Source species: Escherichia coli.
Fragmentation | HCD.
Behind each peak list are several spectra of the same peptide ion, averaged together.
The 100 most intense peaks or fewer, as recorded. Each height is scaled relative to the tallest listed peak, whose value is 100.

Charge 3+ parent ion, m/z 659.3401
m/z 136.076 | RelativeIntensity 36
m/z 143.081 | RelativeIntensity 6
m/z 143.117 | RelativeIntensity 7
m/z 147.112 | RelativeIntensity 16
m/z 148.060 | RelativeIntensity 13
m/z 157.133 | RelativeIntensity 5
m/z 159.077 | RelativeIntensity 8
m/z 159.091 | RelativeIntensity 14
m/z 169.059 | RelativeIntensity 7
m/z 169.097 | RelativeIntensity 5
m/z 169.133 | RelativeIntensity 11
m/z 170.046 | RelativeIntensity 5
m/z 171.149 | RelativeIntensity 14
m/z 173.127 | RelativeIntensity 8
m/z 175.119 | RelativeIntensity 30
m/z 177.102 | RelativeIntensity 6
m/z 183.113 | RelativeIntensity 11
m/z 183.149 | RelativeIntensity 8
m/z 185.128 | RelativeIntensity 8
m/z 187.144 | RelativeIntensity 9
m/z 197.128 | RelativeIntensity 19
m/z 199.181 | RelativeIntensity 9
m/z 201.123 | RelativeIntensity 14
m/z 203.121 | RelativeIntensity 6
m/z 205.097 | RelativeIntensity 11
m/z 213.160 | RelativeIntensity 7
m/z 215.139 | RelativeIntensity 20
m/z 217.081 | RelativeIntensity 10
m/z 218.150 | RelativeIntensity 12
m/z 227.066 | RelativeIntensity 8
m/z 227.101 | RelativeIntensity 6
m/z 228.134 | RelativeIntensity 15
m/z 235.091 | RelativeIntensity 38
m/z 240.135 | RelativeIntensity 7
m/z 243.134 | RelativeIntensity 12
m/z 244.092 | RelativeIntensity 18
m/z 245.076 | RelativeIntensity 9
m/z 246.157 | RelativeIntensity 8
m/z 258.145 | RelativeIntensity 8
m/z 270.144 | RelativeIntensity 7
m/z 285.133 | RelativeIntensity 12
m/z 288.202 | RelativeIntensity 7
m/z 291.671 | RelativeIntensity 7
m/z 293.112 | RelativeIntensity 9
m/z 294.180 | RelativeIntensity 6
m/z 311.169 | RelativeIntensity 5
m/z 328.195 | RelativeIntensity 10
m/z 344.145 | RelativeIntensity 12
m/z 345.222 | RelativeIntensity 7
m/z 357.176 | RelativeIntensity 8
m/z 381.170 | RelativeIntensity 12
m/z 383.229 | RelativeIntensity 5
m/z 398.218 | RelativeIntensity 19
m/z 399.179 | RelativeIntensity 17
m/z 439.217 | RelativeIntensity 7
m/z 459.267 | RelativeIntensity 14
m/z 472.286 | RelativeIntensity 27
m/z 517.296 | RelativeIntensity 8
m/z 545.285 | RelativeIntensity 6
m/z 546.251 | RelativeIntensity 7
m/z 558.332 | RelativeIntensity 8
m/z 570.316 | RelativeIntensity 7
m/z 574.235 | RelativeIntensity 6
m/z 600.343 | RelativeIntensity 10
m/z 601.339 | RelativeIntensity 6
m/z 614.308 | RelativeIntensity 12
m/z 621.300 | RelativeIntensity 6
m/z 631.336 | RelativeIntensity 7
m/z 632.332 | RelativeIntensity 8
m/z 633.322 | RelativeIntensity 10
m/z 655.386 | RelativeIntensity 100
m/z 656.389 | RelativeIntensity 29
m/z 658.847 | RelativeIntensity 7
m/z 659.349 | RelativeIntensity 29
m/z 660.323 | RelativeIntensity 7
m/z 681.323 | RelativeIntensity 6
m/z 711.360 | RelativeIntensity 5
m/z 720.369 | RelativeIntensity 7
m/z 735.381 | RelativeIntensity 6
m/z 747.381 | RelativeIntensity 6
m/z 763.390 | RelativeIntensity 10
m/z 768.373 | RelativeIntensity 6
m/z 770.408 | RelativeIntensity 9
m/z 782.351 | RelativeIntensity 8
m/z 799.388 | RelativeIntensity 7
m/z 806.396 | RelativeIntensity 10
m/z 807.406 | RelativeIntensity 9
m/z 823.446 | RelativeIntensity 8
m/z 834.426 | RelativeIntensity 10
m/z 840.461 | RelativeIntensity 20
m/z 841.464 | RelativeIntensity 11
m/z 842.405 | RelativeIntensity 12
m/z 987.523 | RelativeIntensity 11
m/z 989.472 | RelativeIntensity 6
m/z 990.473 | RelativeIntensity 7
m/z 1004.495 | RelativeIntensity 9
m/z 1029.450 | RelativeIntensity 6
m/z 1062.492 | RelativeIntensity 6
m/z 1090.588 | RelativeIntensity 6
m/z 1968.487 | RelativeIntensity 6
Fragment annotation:
* 175.119 = y1
* 246.157 = y2
* 345.222 = y3
* 459.267 = y4
* 558.332 = y5
* 655.386 = y6
* 328.195 = y6++
* 840.461 = y8
* 987.523 = y9
* 633.322 = y11++
* 244.092 = b2
* 357.176 = b3
* 243.134 = b4++
* 614.308 = b5
* 711.360 = b6
* 842.405 = b7
* 989.472 = b8
* 823.446 = y8-NH3
* 227.066 = b2-NH3
* 311.169 = internal PVN
* 656.389 = y6 isotope
* 841.464 = y8 isotope
* 990.473 = b8 isotope
Leading candidate: DQLKEPMFFGQPVNVAR
Confidence in the match: almost certain
Not ruled out: none found
Chemical formula: C89H138N24O25S
From protein: Ribonucleoside-diphosphate reductase 1 subunit beta (nrdB, P69924)
Location: 12-28
Order taken from the database: D1-Q2, G10-Q11